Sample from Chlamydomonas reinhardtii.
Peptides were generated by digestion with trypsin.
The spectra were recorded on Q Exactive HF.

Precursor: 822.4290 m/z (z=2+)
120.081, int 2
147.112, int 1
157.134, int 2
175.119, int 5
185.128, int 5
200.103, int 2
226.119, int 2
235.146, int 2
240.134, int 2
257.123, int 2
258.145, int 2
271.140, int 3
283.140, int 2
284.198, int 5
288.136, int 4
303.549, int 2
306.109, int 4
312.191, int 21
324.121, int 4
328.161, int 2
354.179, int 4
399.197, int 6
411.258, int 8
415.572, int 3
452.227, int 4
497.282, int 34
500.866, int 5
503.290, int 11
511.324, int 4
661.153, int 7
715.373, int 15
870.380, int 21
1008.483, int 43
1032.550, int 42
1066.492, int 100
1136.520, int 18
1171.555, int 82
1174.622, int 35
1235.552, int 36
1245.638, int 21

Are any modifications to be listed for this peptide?
Negative.

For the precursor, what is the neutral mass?
Take the m/z, subtract 1.00728, multiply what remains by 2, and you get 1642.843 Da.

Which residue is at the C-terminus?
R (arginine).

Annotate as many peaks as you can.
y1 +R at 175.119, y4 +SLQ at 503.290, y6 +PD at 715.373, y9 +GLF at 1032.550, y11 +AA at 1174.622, b3 +AAG at 200.103, b4 +A at 271.140, b5 +G at 328.161, b6 +A at 399.197, b7-H2O at 452.227, int(AGAG) at 257.123, Imm-F at 120.081

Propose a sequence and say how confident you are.
* AAGAGAAAAGLFPDSLQR (99%)

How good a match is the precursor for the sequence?
From the calculated m/z, 822.4286, an error of +0.4 ppm follows.